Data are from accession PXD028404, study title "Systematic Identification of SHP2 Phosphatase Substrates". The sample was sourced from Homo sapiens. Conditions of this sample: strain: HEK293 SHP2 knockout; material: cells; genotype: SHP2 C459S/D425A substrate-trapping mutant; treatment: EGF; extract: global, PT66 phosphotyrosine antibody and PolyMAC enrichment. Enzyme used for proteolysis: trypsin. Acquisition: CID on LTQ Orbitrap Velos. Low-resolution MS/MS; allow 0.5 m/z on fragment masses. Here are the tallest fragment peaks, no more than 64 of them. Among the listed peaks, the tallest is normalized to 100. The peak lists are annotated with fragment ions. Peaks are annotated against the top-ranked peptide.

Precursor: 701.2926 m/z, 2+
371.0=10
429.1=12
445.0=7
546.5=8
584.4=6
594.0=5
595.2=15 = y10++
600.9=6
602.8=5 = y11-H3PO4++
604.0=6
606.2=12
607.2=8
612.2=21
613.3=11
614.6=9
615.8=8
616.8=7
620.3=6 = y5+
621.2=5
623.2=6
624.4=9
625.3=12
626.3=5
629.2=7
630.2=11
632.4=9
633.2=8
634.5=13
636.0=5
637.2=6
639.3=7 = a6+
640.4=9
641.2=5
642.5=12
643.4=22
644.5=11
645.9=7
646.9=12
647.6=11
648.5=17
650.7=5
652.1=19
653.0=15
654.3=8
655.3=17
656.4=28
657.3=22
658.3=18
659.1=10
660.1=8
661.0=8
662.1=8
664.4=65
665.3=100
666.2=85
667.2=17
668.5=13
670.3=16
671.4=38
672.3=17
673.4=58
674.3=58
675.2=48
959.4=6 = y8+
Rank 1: VLTEGS(ph)DQESEK
Conf.: leaning
Other possibilities: VLT(ph)EGSDQESEK (doubtful)
Protein: Zinc finger protein 660 (ZNF660, Q6AZW8)